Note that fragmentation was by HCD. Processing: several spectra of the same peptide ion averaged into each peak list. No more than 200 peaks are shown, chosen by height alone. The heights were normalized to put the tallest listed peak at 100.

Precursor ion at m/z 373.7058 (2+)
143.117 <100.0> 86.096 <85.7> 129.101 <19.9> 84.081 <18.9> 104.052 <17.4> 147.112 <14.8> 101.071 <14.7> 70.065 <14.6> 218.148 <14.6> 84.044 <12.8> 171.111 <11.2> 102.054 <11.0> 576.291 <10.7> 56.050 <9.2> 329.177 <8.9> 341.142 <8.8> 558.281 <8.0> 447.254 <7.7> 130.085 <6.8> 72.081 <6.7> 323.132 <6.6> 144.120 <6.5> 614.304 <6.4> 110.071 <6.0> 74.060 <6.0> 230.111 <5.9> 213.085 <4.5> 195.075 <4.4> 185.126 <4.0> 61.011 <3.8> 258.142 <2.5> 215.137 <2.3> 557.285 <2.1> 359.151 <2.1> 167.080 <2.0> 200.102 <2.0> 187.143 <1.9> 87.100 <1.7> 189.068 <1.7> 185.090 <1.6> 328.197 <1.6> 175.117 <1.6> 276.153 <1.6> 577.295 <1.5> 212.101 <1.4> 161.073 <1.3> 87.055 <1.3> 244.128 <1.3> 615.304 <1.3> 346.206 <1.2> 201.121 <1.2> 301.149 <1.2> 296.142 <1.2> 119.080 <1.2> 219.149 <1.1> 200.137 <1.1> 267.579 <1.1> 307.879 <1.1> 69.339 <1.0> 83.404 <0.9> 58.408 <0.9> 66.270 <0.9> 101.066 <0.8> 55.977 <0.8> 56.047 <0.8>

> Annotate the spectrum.
imm T 74.060; imm E-H2O 84.044; imm K-NH3 84.081; imm L/I 86.096; imm L/I 13C 87.100; imm Q 101.071; imm E 102.054; y1-H2O 129.101; y1-NH3 130.085; a2 143.117; a2 13C 144.120; y1 147.112; b2 171.111; internal QA 200.102; y2-H2O 200.137; y2-NH3 201.121; internal TQ-H2O 212.101; y2 218.148; y2 13C 219.149; internal TQ 230.111; internal TQA 301.149; y3-H2O 328.197; y3-NH3 329.177; internal ETQ-H2O 341.142; y3 346.206; internal ETQ 359.151; y4 447.254; y5-H2O 558.281; y5 576.291; y5 13C 577.295

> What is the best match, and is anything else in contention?
GLETQAK
Probability: 0.99
Alternatives: n/a

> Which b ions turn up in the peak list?
b2.

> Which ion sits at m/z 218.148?
m/z 218.148, ion y2, the last 2 residues (AK), charge 1+.